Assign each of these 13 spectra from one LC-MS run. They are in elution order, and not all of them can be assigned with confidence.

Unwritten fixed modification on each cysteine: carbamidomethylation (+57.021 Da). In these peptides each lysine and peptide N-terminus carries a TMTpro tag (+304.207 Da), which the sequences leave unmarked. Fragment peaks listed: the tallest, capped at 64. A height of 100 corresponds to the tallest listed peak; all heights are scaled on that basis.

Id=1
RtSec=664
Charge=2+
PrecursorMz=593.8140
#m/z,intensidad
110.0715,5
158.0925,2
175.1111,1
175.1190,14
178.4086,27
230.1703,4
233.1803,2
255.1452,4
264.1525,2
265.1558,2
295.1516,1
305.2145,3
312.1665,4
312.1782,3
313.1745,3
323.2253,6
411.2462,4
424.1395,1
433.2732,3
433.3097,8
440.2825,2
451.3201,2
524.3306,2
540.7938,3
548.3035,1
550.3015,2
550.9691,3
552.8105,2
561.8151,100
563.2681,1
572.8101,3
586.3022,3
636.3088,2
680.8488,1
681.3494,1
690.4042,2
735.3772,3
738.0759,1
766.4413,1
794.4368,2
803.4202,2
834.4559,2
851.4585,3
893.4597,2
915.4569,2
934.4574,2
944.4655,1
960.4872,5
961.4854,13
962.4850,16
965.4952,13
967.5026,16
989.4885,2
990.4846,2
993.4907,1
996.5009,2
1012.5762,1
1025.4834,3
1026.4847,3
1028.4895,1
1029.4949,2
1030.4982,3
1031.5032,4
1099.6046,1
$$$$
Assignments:
m/z 175.1190: y1
m/z 636.3088: y6
m/z 735.3772: y7
m/z 915.4569: b6
m/z 158.0925: y1-NH3
m/z 255.1452: y2-NH3
m/z 312.1665: y3-NH3
m/z 794.4368: b5-CH4SO
m/z 851.4585: b6-CH4SO
m/z 561.8151: precursor-CH4SO++
m/z 305.2145: whole tag
Matches:
  M[+15.9949]VGSYGPR [moderate]

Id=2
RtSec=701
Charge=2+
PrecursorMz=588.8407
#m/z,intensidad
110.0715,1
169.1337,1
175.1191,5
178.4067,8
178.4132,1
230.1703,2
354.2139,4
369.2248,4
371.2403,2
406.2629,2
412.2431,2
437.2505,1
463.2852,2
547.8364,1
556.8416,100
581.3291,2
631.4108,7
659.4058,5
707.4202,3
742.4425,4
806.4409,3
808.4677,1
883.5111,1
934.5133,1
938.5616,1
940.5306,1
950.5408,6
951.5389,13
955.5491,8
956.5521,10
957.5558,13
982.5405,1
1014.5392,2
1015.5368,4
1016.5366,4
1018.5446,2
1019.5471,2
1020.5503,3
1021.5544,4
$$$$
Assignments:
m/z 175.1191: y1
m/z 371.2403: y3
m/z 406.2629: b1
m/z 463.2852: b2
m/z 659.4058: b4
m/z 806.4409: b5
m/z 354.2139: y3-NH3
m/z 707.4202: y7-CH4SO
m/z 742.4425: b5-CH4SO
m/z 938.5616: b7-CH4SO
m/z 631.4108: a4
m/z 556.8416: precursor-CH4SO++
Matches:
  TGPVM[+15.9949]PVR [moderate]

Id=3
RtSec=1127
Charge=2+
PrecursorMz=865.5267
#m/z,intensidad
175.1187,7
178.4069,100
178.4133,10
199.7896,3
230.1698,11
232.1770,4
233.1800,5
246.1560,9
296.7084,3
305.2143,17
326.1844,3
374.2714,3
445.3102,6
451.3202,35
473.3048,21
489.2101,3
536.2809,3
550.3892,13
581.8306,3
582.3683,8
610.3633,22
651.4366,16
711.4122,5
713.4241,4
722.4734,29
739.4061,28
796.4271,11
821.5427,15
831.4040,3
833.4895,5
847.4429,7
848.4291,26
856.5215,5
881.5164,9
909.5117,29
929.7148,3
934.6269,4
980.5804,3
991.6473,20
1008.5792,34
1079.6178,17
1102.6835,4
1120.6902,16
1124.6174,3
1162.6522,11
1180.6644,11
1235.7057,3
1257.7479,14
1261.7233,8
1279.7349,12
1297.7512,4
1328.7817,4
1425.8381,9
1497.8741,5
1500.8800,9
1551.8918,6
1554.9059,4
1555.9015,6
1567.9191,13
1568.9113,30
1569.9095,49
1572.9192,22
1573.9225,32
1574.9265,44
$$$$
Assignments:
m/z 451.3202: y1
m/z 550.3892: y2
m/z 651.4366: y3
m/z 722.4734: y4
m/z 821.5427: y5
m/z 934.6269: y6
m/z 991.6473: y7
m/z 1120.6902: y8
m/z 1257.7479: y9
m/z 1328.7817: y10
m/z 473.3048: b2
m/z 610.3633: b3
m/z 739.4061: b4
m/z 796.4271: b5
m/z 909.5117: b6
m/z 1008.5792: b7
m/z 1079.6178: b8
m/z 1180.6644: b9
m/z 1279.7349: b10
m/z 1102.6835: y8-H2O
m/z 1162.6522: b9-H2O
m/z 581.8306: b9-H2O++
m/z 1261.7233: b10-H2O
m/z 374.2714: a1
m/z 445.3102: a2
m/z 582.3683: a3
m/z 711.4122: a4
m/z 881.5164: a6
m/z 980.5804: a7
m/z 856.5215: precursor-H2O++
m/z 305.2143: whole tag
Matches:
  PAHEGLVATVK [very strong]

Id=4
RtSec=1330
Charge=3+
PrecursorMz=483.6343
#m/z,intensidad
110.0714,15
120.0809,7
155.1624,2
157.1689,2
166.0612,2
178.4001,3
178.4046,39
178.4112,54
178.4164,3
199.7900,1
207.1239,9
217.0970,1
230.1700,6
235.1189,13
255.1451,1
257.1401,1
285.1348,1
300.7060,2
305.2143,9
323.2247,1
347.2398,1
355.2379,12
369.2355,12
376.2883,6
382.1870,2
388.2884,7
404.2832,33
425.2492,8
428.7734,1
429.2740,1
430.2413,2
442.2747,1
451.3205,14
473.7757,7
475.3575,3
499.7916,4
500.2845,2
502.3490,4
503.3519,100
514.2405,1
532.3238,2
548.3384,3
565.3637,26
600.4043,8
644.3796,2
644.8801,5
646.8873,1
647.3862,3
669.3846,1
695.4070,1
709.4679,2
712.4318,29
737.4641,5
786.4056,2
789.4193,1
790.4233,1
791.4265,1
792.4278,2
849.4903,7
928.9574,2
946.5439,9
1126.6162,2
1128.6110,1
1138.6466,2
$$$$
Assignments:
m/z 451.3205: y1
m/z 565.3637: y2
m/z 712.4318: y3
m/z 849.4903: y4
m/z 425.2492: y4++
m/z 946.5439: y5
m/z 473.7757: y5++
m/z 404.2832: b1
m/z 503.3519: b2
m/z 600.4043: b3
m/z 737.4641: b4
m/z 369.2355: b4++
m/z 499.7916: b6++
m/z 548.3384: y2-NH3
m/z 695.4070: y3-NH3
m/z 376.2883: a1
m/z 475.3575: a2
m/z 709.4679: a4
m/z 207.1239: internal PH-CO
m/z 235.1189: internal PH
m/z 257.1401: internal HF-CO
m/z 285.1348: internal HF
m/z 382.1870: internal PHF
m/z 110.0714: immonium H
m/z 120.0809: immonium F
m/z 305.2143: whole tag
Matches:
  VVPHFNK [very strong]

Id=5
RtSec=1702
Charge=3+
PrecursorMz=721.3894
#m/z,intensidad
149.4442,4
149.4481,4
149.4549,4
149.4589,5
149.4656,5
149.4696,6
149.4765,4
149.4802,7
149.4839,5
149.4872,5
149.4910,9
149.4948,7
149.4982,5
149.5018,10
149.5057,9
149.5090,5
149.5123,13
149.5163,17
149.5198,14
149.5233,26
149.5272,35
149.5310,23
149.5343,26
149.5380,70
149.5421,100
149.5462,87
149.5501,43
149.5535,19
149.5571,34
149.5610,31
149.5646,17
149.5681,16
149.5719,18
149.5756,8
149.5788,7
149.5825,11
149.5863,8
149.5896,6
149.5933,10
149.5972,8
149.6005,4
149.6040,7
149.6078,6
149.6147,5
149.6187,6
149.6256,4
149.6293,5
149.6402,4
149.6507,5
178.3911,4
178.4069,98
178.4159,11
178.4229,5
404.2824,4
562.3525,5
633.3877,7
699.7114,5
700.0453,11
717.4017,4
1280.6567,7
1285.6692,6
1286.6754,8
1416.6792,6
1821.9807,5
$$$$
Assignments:
m/z 717.4017: y7
m/z 1416.6792: y14
m/z 562.3525: b3
m/z 633.3877: b4
Matches:
  SVAAISTGESTHFVAGAPR [very weak]

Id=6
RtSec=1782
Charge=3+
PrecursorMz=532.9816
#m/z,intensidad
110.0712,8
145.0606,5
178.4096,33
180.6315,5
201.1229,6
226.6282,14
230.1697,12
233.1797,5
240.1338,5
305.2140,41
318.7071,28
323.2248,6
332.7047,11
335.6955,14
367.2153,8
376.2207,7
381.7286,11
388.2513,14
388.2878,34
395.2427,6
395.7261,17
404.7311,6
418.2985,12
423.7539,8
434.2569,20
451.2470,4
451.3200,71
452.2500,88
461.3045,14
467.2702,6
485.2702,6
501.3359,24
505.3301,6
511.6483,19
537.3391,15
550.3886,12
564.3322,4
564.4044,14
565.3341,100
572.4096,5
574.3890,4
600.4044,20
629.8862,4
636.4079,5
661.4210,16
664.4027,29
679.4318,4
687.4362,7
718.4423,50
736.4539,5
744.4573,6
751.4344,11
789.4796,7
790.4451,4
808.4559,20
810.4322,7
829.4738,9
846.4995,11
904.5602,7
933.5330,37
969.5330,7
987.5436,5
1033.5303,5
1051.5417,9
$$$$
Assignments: none
Matches: no peptide assigned

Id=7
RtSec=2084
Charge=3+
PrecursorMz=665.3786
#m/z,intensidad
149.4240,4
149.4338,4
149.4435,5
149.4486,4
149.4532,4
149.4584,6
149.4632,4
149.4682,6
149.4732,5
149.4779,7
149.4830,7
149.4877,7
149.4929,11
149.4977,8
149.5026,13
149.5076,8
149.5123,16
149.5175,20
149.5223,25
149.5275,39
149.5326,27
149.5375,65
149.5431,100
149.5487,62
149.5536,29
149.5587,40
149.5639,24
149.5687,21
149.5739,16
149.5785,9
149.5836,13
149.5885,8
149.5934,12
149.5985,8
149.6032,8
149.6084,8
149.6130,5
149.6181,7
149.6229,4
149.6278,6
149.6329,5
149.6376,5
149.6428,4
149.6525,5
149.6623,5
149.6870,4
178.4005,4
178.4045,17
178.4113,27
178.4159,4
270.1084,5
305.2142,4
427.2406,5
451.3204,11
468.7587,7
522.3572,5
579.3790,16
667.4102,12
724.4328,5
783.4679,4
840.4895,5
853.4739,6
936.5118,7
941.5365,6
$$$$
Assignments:
m/z 451.3204: y1
m/z 522.3572: y2
m/z 579.3790: y3
m/z 783.4679: y5
m/z 840.4895: y6
m/z 941.5365: y7
m/z 667.4102: b4
m/z 724.4328: b5
m/z 853.4739: b6
m/z 936.5118: b7-H2O
m/z 305.2142: whole tag
Matches:
  PPPAGETVTGGFGAK [strong]

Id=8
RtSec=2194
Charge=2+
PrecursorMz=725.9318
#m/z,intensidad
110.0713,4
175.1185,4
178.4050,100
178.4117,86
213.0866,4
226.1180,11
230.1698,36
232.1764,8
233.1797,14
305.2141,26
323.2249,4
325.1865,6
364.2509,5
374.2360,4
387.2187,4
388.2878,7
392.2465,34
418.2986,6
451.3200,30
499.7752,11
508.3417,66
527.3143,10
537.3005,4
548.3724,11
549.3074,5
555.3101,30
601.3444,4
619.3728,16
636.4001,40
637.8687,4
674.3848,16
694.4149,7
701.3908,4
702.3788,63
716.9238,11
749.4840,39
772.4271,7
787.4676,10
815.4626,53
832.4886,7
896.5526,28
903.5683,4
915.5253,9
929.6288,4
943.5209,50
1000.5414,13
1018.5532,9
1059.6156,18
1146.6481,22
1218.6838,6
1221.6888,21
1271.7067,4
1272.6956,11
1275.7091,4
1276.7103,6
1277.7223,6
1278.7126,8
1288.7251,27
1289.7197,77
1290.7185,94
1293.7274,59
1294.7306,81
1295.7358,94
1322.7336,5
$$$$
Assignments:
m/z 451.3200: y1
m/z 508.3417: y2
m/z 636.4001: y3
m/z 749.4840: y4
m/z 896.5526: y5
m/z 1059.6156: y6
m/z 392.2465: b1
m/z 555.3101: b2
m/z 702.3788: b3
m/z 815.4626: b4
m/z 943.5209: b5
m/z 1000.5414: b6
m/z 619.3728: y3-NH3
m/z 537.3005: b2-H2O
m/z 364.2509: a1
m/z 527.3143: a2
m/z 674.3848: a3
m/z 787.4676: a4
m/z 915.5253: a5
m/z 716.9238: precursor-H2O++
m/z 305.2141: whole tag
Matches:
  SYFLQGK [very strong]

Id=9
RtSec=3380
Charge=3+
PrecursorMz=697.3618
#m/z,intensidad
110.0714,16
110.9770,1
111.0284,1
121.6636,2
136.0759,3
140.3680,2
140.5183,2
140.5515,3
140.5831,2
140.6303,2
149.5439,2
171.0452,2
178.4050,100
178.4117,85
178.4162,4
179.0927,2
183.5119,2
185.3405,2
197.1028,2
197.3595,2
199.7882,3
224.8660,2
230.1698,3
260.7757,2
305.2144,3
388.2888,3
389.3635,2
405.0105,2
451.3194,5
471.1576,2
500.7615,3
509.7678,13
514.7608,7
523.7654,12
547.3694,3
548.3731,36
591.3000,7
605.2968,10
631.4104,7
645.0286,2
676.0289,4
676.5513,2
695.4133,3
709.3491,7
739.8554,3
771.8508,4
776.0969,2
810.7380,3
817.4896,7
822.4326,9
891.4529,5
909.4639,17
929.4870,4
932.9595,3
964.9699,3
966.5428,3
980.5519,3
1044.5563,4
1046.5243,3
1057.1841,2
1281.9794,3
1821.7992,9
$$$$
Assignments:
m/z 451.3194: y1
m/z 548.3731: y2
m/z 695.4133: y3
m/z 1044.5563: y5
m/z 709.3491: b3
m/z 822.4326: b4
m/z 909.4639: b5
m/z 1046.5243: b6
m/z 523.7654: b6++
m/z 605.2968: b7++
m/z 771.8508: b9++
m/z 631.4104: y3-CH4SO
m/z 817.4896: y4-CH4SO
m/z 980.5519: y5-CH4SO
m/z 891.4529: b5-H2O
m/z 514.7608: b6-H2O++
m/z 676.0289: precursor-CH4SO+++
m/z 110.0714: immonium H
m/z 136.0759: immonium Y
m/z 305.2144: whole tag
Matches:
  ADW[+31.9898]LSHYWM[+15.9949]PK [strong]

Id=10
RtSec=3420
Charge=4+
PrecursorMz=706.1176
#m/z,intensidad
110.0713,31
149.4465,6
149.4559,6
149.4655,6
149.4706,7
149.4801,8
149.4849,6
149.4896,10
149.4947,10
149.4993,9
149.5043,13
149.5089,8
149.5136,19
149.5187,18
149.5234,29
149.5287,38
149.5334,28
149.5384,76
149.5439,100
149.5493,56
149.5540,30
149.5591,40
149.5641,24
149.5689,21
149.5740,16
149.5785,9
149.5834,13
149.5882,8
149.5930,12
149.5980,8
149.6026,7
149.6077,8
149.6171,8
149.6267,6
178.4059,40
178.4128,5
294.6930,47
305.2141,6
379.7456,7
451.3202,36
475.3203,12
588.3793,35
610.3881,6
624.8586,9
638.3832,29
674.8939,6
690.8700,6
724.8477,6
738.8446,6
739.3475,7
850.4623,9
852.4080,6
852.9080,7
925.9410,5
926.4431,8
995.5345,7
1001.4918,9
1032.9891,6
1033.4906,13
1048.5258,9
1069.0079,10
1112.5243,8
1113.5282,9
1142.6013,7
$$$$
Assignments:
m/z 451.3202: y1
m/z 588.3793: y2
m/z 294.6930: y2++
m/z 379.7456: y4++
m/z 475.3203: b2
m/z 638.3832: b3
m/z 850.4623: b5
m/z 1112.5243: b7
m/z 1048.5258: b7-CH4SO
m/z 610.3881: a3
m/z 110.0713: immonium H
m/z 305.2141: whole tag
m/z 1113.5282: b7 iso1
Matches:
  GLYPDM[+15.9949]DPEHVGAFVDAVHK [strong]

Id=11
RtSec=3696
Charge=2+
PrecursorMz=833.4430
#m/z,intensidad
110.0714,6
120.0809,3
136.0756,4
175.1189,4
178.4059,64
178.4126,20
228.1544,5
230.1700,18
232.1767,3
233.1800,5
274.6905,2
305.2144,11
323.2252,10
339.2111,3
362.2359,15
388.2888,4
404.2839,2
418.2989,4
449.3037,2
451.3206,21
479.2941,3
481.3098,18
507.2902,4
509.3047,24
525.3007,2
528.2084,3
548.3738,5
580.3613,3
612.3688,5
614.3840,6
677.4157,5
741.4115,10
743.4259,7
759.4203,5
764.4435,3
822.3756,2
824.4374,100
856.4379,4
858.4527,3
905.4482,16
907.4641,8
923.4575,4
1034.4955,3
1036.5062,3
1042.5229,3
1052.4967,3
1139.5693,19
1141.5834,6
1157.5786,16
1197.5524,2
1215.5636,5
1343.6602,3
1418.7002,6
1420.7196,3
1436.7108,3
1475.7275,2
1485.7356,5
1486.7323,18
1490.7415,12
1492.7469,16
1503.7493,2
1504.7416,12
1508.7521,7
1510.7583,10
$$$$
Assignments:
m/z 451.3206: y1
m/z 614.3840: y2
m/z 743.4259: y3
m/z 858.4527: y4
m/z 1157.5786: y6
m/z 362.2359: b1
m/z 509.3047: b2
m/z 923.4575: b5
m/z 1052.4967: b6
m/z 1215.5636: b7
m/z 1042.5229: y5-H2O
m/z 1139.5693: y6-H2O
m/z 905.4482: b5-H2O
m/z 1034.4955: b6-H2O
m/z 1197.5524: b7-H2O
m/z 481.3098: a2
m/z 824.4374: precursor-H2O++
m/z 120.0809: immonium F
m/z 136.0756: immonium Y
m/z 305.2144: whole tag
Matches:
  GFPW[+15.9949]DEYK [weak]

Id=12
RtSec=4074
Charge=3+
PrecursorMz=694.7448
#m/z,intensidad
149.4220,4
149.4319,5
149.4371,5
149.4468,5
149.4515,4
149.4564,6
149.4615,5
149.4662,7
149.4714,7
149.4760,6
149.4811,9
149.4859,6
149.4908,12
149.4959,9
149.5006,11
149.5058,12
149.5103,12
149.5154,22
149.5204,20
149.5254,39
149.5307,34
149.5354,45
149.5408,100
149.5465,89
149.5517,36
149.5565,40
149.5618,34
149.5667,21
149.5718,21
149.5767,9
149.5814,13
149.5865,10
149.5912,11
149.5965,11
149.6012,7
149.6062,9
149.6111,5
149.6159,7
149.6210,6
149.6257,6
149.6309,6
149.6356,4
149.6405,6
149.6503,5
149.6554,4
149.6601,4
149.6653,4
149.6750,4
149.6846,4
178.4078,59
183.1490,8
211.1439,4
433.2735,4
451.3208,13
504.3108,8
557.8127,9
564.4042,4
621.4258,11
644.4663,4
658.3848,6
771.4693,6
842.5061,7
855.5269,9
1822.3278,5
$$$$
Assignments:
m/z 451.3208: y1
m/z 564.4042: y2
m/z 621.4258: y3
m/z 855.5269: y5
m/z 433.2735: b1
m/z 504.3108: b2
m/z 658.3848: b4
m/z 771.4693: b5
m/z 842.5061: b6
Matches:
  QAPGLASQGISFGIK [strong]

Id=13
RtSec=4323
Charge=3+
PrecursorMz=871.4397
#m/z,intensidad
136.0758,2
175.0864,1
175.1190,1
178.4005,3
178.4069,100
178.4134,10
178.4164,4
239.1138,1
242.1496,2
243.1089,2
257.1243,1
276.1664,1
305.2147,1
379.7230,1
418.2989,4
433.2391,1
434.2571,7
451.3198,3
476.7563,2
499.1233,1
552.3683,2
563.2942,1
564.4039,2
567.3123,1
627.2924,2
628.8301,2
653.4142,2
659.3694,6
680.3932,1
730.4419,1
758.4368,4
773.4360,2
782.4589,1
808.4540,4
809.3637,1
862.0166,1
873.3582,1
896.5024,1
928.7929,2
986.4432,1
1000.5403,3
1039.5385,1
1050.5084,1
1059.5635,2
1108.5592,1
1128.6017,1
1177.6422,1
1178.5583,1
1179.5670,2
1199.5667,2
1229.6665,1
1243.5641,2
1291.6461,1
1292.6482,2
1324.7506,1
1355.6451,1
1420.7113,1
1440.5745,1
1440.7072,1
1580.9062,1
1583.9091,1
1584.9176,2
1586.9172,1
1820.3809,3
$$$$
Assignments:
m/z 175.1190: y1
m/z 276.1664: y2
m/z 627.2924: y5
m/z 873.3582: y7
m/z 986.4432: y8
m/z 1355.6451: y11
m/z 434.2571: b1
m/z 659.3694: b3
m/z 758.4368: b4
m/z 1000.5403: b6
m/z 1128.6017: b7
m/z 563.2942: y5-CH4SO
m/z 809.3637: y7-CH4SO
m/z 1050.5084: y9-CH4SO
m/z 1178.5583: y10-CH4SO
m/z 1291.6461: y11-CH4SO
m/z 730.4419: a4
m/z 305.2147: whole tag
m/z 1179.5670: y10-CH4SO iso1
m/z 1292.6482: y11-CH4SO iso1
Matches:
  EPQVNQQQLQQLMDM[+15.9949]GFTR selected as M+1 [strong]

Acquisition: Sample origin: Homo sapiens. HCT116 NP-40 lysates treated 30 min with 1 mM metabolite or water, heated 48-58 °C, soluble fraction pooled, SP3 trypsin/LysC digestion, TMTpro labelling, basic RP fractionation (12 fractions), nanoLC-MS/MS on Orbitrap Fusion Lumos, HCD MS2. Experimental condition: strain: HCT116; material: cell lysate; extract: soluble fraction after 48-58 °C heat gradient; multiplexed treatments: water control, O-acetyl-ADP-ribose, ADP-ribose, nicotinamide, NAD, AMP (1 mM each). Proteins were cut into peptides with trypsin. For these measurements the instrument was Orbitrap Fusion Lumos and fragmentation was done by HCD.